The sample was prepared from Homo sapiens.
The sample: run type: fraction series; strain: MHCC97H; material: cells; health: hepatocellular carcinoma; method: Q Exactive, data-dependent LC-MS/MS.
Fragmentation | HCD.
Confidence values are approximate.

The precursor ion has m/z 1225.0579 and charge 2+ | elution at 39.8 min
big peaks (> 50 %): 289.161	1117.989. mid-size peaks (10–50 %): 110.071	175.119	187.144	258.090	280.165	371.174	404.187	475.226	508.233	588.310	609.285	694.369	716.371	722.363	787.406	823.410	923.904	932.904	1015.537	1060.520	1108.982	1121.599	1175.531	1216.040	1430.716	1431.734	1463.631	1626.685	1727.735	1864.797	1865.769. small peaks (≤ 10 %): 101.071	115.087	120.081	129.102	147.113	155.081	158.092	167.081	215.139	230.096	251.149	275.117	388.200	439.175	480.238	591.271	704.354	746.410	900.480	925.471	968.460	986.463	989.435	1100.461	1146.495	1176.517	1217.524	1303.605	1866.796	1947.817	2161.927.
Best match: TLPC(cam)LHTYC(cam)QDC(cam)LAQLADGGR [0.99]
Mods: carbamidomethylation on C4, carbamidomethylation on C9 and carbamidomethylation on C12
Bonds covered: 17 of 20
Measured neutral mass: 2448.101 Da
Residues the ladder does not order: T1-L2, P3-C4
Peak annotations:
Q immonium	101.071
H immonium	110.071
y1-NH3	158.092
y1	175.119
a2	187.144
b2	215.139
internal PC(cam)-CO	230.096
internal LH	251.149
internal PC(cam)	258.090
y3	289.161
internal LPC(cam)	371.174
y4	404.187
y5	475.226
internal PC(cam)LH	508.233
y6	588.310
a6	694.369
b6-H2O	704.354
y7	716.371
b6	722.363
y8	787.406
b7	823.410
y9	900.480
y16-H2O²⁺	923.904
y16²⁺	932.904
b8-H2O	968.460
b8	986.463
y17²⁺	989.435
y10	1060.520
y19-H2O²⁺	1108.982
y19²⁺	1117.989
b9	1146.495
y11	1175.531
precursor-H2O²⁺	1216.040
y12	1303.605
y13	1463.631
y14	1626.685
y15	1727.735
y16	1864.797